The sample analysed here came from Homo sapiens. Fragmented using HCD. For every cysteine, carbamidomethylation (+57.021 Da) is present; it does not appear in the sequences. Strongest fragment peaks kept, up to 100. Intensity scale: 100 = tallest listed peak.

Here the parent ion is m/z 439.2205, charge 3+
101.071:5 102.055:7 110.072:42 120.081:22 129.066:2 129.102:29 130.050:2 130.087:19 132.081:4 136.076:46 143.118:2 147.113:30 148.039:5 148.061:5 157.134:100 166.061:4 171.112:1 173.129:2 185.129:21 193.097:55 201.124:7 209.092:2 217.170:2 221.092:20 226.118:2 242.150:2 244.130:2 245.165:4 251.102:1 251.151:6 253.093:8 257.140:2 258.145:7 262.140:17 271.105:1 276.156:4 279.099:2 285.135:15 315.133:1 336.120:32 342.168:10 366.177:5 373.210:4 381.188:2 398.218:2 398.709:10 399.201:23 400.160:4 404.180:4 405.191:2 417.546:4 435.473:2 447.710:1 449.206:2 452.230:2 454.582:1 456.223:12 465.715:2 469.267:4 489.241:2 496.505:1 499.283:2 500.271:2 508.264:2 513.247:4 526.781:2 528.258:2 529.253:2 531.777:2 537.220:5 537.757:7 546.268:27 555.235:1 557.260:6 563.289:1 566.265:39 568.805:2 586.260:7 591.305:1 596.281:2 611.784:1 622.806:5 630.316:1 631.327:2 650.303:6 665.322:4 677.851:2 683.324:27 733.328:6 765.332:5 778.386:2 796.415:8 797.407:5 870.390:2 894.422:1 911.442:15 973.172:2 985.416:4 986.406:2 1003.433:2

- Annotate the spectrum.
  110.072 H immonium
120.081 F immonium
129.102 y1-H2O
130.087 y1-NH3
136.076 Y immonium
143.118 int(LG-CO)
147.113 y1
157.134 a2
171.112 int(LG)
185.129 b2
193.097 int(GY-CO)
221.092 int(GY)
242.150 b3
244.130 y2-H2O
251.102 int(YD-CO)
251.151 int(IH)
253.093 int(HD)
257.140 int(HF-CO)
262.140 y2
279.099 int(YD)
285.135 int(HF)
336.120 int(GYD)
342.168 y5 2+
366.177 int(DIH)
381.188 y3-H2O
398.218 int(IHF)
398.709 y6 2+
399.201 y3
400.160 int(FHD)
447.710 y7-NH3 2+
449.206 int(LGYD)
456.223 y7 2+
513.247 int(DIHF)
528.258 y4-H2O
537.220 int(HFHD)
537.757 y8 2+
546.268 y4
557.260 y9-H2O 2+
566.265 y9 2+
622.806 y10 2+
665.322 y5-H2O
683.324 y5
796.415 y6
911.442 y7

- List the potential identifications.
  ALGYDIHFHDK
Confidence: almost certain, 99%
Alternatives: none found

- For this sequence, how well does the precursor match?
  With a calculated m/z of 439.2192, the error comes to +3.0 ppm.

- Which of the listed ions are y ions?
  y1, y2, y3, y4, y5, y6, y7, y8, y9 and y10.